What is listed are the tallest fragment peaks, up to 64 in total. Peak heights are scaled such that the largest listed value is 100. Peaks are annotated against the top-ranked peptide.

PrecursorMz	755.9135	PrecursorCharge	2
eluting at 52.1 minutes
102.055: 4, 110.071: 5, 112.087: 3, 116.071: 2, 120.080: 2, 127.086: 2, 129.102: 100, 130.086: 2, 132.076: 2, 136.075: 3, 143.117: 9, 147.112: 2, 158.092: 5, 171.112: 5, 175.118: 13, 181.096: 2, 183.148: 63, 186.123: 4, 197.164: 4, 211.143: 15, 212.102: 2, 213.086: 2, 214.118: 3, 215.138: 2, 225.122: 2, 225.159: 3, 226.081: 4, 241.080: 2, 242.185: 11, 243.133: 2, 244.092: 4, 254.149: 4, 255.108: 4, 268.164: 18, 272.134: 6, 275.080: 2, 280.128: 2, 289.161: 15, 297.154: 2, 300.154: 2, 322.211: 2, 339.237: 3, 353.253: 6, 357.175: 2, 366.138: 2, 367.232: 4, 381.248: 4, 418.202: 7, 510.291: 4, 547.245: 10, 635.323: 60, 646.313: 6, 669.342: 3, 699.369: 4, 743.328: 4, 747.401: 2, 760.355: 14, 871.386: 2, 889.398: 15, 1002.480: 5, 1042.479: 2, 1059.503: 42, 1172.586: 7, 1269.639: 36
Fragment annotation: {"y1 +R": 175.118, "y2 +N": 289.161, "y3 +E": 418.202, "y4 +E": 547.245, "y5 +V": 646.313, "y6 +N": 760.355, "y7 +E": 889.398, "y8 +L": 1002.480, "y9 +G": 1059.503, "y10 +I": 1172.586, "y11 +P": 1269.639, "y11^2+": 635.323, "y12^2+ +K": 699.369, "b2 +LK": 242.185, "b3 +P": 339.237, "y1-17": 158.092, "y2-17": 272.134, "y6-17": 743.328, "y7-18": 871.386, "y9-17": 1042.479, "b2-17": 225.159, "b3-17": 322.211, "b7-18^2+": 367.232, "precursor-17^2+": 747.401, "internal IG-28": 143.117, "internal IG": 171.112, "internal PI-28": 183.148, "internal NV-28": 186.123, "internal PI": 211.143, "internal NV": 214.118, "internal LE-28": 215.138, "internal LE-18": 225.122, "internal EN-18": 226.081, "internal LE": 243.133, "internal EN": 244.092, "internal PIG": 268.164, "internal GLE": 300.154, "internal LEN": 357.175, "internal PIGL": 381.248, "internal PIGLE": 510.291, "imm E": 102.055, "imm R-17": 112.087}
What it could be:
* LKPIGLENVEENR (99%)
Elemental formula: C65H111N19O22; Calculated monoisotopic mass: 1509.8151 Da; Explained intensity: 73%; Order not shown by the fragments: none

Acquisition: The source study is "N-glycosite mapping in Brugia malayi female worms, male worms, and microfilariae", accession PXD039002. The analysed material came from Brugia malayi. Sample conditions: material: microfilariae; time: microfilariae; treatment: PNGase F deglycosylation in 18O water; extract: total tryptic peptides (no enrichment). Proteins were cut into peptides with trypsin. Which instrument and fragmentation? Q Exactive and HCD.